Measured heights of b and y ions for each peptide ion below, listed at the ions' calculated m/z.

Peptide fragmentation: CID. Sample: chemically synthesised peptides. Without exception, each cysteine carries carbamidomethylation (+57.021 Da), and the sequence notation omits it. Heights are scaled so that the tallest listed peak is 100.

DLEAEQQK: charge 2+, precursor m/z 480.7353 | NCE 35
147.113 6 y1
229.118 44 b2
275.171 7 y2
302.158 69 y5^2
358.161 42 b3
366.680 14 y6^2
403.230 20 y3
423.222 10 y7^2
429.198 26 b4
532.273 24 y4
558.241 13 b5
603.310 87 y5
686.299 8 b6
732.352 100 y6
814.358 17 b7
845.436 1 y7

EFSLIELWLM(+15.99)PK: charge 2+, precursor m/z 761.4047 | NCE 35
244.166 20 y2
277.118 1 b2
364.150 1 b3
391.201 100 y3
402.228 1 y6^2
466.749 1 y7^2
477.234 5 b4
504.285 32 y4
523.291 2 y8^2
579.833 1 y9^2
590.318 13 b5
623.349 4 y10^2
690.364 63 y5
719.361 14 b6
803.448 25 y6
832.445 18 b7
932.491 72 y7
1018.524 31 b8
1045.575 26 y8
1131.609 95 b9
1158.659 3 y9
1245.691 8 y10
1278.644 48 b10
1375.697 1 b11

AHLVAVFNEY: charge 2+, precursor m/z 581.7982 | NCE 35
182.081 11 y1
209.103 1 b2
296.184 1 b6^2
311.124 7 y2
322.187 5 b3
369.719 1 b7^2
421.256 12 b4
425.167 16 y3
426.740 6 b8^2
491.261 69 b9^2
492.293 22 b5
546.280 2 y9^2
572.235 77 y4
591.361 100 b6
671.304 10 y5
738.430 36 b7
742.341 9 y6
841.409 1 y7
852.473 22 b8
954.493 1 y8
981.515 46 b9

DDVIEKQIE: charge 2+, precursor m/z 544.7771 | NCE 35
231.061 7 b2
259.153 1 y4^2
261.145 17 y2
323.674 1 y5^2
330.130 44 b3
350.679 1 b6^2
380.216 1 y6^2
389.203 3 y3
414.709 10 b7^2
429.750 10 y7^2
443.214 28 b4
471.251 33 b8^2
487.264 1 y8^2
517.298 22 y4
572.256 14 b5
646.341 68 y5
700.351 6 b6
759.425 74 y6
828.410 46 b7
858.493 10 y7
941.494 100 b8
973.520 1 y8

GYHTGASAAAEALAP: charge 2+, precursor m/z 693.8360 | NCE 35
221.092 1 b2
300.192 1 y3
358.151 1 b3
371.229 1 y4
373.167 1 b8^2
459.199 1 b4
500.271 1 y5
508.725 1 b11^2
516.220 1 b5
544.244 4 b12^2
571.309 3 y6
587.257 3 b6
600.786 22 b13^2
636.304 100 b14^2
665.325 2 y14^2
674.289 1 b7
713.383 1 y8
745.326 1 b8
800.415 1 y9
816.363 1 b9
871.452 1 y10
887.401 1 b10
928.473 1 y11
1016.443 1 b11
1029.521 1 y12
1087.480 1 b12
1166.580 1 y13
1200.564 8 b13
1271.601 8 b14

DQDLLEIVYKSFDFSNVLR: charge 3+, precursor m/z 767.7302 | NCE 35
244.093 5 b2
251.161 1 y4^2
288.203 3 y2
359.120 13 b3
368.211 1 y6^2
387.271 3 y3
425.725 1 y7^2
472.204 11 b4
499.259 5 y8^2
501.314 8 y4
542.775 2 y9^2
585.288 14 b5
588.346 17 y5
606.822 19 y10^2
609.324 6 b10^2
652.840 9 b11^2
688.354 27 y11^2
714.330 16 b6
726.374 10 b12^2
735.415 32 y6
737.888 42 y12^2
783.888 9 b13^2
794.430 40 y13^2
827.415 14 b7
850.442 47 y7
857.422 12 b14^2
858.951 81 y14^2
900.938 5 b15^2
915.493 100 y15^2
926.483 17 b8
957.960 3 b16^2
997.510 13 y8
1007.494 9 b17^2
1064.036 23 b18^2
1084.542 27 y9
1089.546 14 b9
1093.578 1 y18^2
1212.637 1 y10
1217.641 3 b10
1304.673 5 b11
1375.700 1 y11
1451.742 1 b12
1474.769 1 y12
1566.769 1 b13
1587.853 1 y13
1713.837 1 b14
1800.869 1 b15